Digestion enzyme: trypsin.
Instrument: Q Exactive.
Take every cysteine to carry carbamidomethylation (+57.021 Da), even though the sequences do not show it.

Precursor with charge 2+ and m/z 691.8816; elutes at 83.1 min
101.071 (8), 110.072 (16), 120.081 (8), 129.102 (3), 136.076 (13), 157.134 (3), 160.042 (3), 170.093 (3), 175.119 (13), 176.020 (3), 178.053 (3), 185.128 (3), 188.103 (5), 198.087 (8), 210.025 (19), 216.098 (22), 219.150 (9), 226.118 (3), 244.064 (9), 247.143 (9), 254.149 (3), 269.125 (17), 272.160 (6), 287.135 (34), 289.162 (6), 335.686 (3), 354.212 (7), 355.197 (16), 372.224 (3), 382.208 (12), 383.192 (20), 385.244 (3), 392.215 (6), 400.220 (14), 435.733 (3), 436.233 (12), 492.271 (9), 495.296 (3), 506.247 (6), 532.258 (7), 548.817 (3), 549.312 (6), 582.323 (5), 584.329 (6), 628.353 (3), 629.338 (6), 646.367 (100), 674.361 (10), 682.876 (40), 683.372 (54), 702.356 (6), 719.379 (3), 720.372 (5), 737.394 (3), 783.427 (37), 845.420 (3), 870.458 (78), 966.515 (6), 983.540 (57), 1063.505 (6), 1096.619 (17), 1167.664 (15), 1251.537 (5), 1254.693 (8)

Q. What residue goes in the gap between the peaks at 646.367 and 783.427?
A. Observed 137.060, residue mass 137.059, matched to histidine (H).

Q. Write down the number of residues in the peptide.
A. A total of 12 residues.

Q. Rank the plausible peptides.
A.
* QSAILSHPIFNR	99%

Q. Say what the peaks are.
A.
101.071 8 a1
110.072 16 imm H
120.081 8 imm F
129.102 3 unassigned
136.076 13 unassigned
157.134 3 internal-AI-CO
160.042 3 unassigned
170.093 3 unassigned
175.119 13 y1
176.020 3 unassigned
178.053 3 unassigned
185.128 3 internal-AI
188.103 5 a2
198.087 8 b2-H2O
210.025 19 unassigned
216.098 22 b2
219.150 9 unassigned
226.118 3 unassigned
244.064 9 unassigned
247.143 9 unassigned
254.149 3 internal-SAI-H2O
269.125 17 b3-H2O
272.160 6 internal-SAI
287.135 34 b3
289.162 6 y2
335.686 3 unassigned
354.212 7 unassigned
355.197 16 unassigned
372.224 3 a4
382.208 12 b4-H2O
383.192 20 b4-NH3
385.244 3 internal-SAIL
392.215 6 y6²⁺
400.220 14 b4
435.733 3 y7²⁺
436.233 12 y3
492.271 9 y8²⁺
495.296 3 b5-H2O
506.247 6 unassigned
532.258 7 unassigned
548.817 3 y9²⁺
549.312 6 y4
582.323 5 b6-H2O
584.329 6 unassigned
628.353 3 unassigned
629.338 6 y5-NH3
646.367 100 y5
674.361 10 unassigned
682.876 40 parent-H2O²⁺
683.372 54 parent-NH3²⁺
702.356 6 unassigned
719.379 3 b7-H2O
720.372 5 b7-NH3
737.394 3 b7
783.427 37 y6
845.420 3 unassigned
870.458 78 y7
966.515 6 y8-NH3
983.540 57 y8
1063.505 6 unassigned
1096.619 17 y9
1167.664 15 y10
1251.537 5 unassigned
1254.693 8 y11

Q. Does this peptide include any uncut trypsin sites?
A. None present.